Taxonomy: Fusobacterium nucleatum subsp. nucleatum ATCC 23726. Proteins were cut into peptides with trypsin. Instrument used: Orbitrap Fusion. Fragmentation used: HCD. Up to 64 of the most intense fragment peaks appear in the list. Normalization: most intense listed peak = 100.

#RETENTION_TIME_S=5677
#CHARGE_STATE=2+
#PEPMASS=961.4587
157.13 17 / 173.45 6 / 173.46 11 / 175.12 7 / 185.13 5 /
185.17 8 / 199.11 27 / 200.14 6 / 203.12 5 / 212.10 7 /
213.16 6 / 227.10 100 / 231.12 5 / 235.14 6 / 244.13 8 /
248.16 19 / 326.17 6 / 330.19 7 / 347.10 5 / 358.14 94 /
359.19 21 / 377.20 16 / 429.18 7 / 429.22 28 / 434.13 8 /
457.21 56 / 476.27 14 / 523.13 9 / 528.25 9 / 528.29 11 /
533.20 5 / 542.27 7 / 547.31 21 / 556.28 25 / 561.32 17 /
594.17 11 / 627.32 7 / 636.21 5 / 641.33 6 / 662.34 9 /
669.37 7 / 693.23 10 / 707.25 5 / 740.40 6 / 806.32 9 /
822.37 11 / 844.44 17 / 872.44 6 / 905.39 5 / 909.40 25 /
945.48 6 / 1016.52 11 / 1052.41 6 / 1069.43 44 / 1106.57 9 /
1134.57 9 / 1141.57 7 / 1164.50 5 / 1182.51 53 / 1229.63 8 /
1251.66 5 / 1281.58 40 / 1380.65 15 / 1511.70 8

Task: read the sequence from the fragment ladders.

Precursor: m/z 961.4587; charge: 2+; neutral mass: 1920.903 Da.

From a start of water plus a proton (19.018), the y ions read from the C-terminal end:
y2 248.16: +229.14 = a gap consistent with K + T
y3 377.20: +129.04 = E
y4 476.27: +99.07 = V
y5 547.31: +71.04 = A
y6 662.34: +115.03 = D
y7 822.37: +160.03 = C(+57.02)
y8 909.40: +87.03 = S
y9 1069.43: +160.03 = C(+57.02)
y10 1182.51: +113.08 = L/I
y11 1281.58: +99.07 = V
y12 1380.65: +99.07 = V
y13 1511.70: +131.05 = M
Last y ion to MH+: 410.21 = an open gap

Stepping through the b ions from the N-terminus, beginning from a proton (1.007):
b2 185.13: +184.12 = a gap consistent with A + L/I
b? 542.27: +357.14 = an open gap
b? 641.33: +99.06 = V
b? 740.40: +99.07 = V

Given the precursor mass, the b ion at 185.13 and the y ion at 1511.70 break bonds that are 226.09 apart: a gap consistent with E + P

That gives {184.12}{226.09}MVVLC[Carbamidomethyl]SC[Carbamidomethyl]DAVE{229.14}; these steps do not settle the rest. Each L may be isoleucine.

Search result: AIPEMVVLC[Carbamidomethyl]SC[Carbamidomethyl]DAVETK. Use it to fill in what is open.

184.12: AI, 184.121 by calculation
226.09: PE, 226.095 by calculation
229.14: TK, 229.143 by calculation
The peptide's calculated mass is 1920.900 Da.

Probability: 0.99
Matched peaks: 358.14 internal PEM, 457.21 internal PEMV, 1182.51 y10, 1069.43 y9, 1281.58 y11, 909.40 y8, 556.28 internal PEMVV, 359.19 y3-H2O, 547.31 y5, 248.16 y2, 157.13 a2, 377.20 y3, 1380.65 y12, 476.27 y4, 822.37 y7, 523.13 internal C[Carbamidomethyl]SC[Carbamidomethyl]D, 662.34 y6, 434.13 internal SC[Carbamidomethyl]DA, 1511.70 y13, 669.37 internal PEMVVL, 330.19 internal MVV, 542.27 b5, 1052.41 y9-NH3, 641.33 b6, 740.40 b7, 1164.50 y10-H2O, 347.10 internal C[Carbamidomethyl]DA, 185.13 b2